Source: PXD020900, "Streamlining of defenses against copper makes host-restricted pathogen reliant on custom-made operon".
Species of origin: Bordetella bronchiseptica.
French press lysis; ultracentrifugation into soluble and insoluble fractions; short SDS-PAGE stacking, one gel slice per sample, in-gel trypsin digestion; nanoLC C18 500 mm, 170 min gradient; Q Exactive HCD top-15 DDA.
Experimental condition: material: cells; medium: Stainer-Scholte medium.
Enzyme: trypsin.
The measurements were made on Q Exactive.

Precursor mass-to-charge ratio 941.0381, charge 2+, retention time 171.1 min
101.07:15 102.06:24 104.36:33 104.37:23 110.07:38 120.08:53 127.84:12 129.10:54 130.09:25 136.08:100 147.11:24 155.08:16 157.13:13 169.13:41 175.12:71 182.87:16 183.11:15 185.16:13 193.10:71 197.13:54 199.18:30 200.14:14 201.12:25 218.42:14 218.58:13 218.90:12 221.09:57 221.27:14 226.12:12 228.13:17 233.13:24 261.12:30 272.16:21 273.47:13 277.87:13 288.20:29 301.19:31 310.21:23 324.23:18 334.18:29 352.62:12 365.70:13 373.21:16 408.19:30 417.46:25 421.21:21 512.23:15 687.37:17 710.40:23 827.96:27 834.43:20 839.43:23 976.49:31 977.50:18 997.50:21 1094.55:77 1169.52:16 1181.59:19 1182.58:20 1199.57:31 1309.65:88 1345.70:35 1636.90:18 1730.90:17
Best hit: LLPVLGQALHEHGVELR
Confidence in the match: 99%
Modified residues: none
Chemical formula: C85H141N25O23
Intensity explained: 21%
Bond coverage: 8 of 16
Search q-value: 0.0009
Protein match: Gamma-glutamyl phosphate reductase (proA, Q7WH30)
Protein's organism: Bordetella bronchiseptica
Residues whose order the peaks leave open: V4-L5, G6-L9, H12-E15
Assigned peaks: y1+ (175.12), y2+ (288.20), y6+ (710.40), y7+ (839.43), y8+ (976.49), y12+ (1345.70), y15++ (827.96), b3+ (324.23), y15-H2O+ (1636.90), a2+ (199.18), imm. Q (101.07), imm. E (102.06), imm. H (110.07)